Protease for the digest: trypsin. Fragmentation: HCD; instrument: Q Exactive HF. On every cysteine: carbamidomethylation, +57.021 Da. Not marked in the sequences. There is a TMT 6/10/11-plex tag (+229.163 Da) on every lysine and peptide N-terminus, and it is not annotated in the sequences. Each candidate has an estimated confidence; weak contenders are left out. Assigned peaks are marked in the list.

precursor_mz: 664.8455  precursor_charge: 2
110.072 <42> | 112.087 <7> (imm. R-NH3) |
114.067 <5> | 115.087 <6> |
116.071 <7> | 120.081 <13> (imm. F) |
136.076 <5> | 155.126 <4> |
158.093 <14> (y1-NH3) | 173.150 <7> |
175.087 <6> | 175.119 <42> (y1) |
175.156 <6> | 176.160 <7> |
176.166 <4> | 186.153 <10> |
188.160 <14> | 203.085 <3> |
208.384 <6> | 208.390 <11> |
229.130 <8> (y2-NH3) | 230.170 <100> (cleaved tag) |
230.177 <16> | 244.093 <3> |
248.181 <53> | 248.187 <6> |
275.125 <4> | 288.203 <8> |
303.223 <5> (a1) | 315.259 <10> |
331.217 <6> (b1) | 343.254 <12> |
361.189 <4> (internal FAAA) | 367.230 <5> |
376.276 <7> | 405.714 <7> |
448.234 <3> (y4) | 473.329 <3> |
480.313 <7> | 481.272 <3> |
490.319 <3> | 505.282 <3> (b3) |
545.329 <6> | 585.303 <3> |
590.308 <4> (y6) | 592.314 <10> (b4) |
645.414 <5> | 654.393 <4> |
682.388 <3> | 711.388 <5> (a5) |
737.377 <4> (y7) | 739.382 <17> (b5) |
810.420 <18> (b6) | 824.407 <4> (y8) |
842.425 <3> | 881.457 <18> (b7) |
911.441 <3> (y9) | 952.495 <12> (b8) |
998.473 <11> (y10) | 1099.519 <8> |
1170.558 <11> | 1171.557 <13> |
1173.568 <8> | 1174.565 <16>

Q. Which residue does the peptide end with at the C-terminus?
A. That is arginine (R).

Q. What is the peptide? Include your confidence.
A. TSSSFAAAMAR (confidence 99%)

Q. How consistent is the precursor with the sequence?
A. The calculated m/z comes out at 664.8451, for an error of +0.5 ppm.

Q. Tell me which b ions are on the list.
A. b1, b3, b4, b5, b6, b7 and b8.

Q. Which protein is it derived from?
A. Multifunctional protein CAD (CAD, P27708), residues 1976 to 1986.

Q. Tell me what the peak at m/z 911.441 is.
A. m/z 911.441 corresponds to y9, i.e. the last 9 residues (SSFAAAMAR), charge 1+.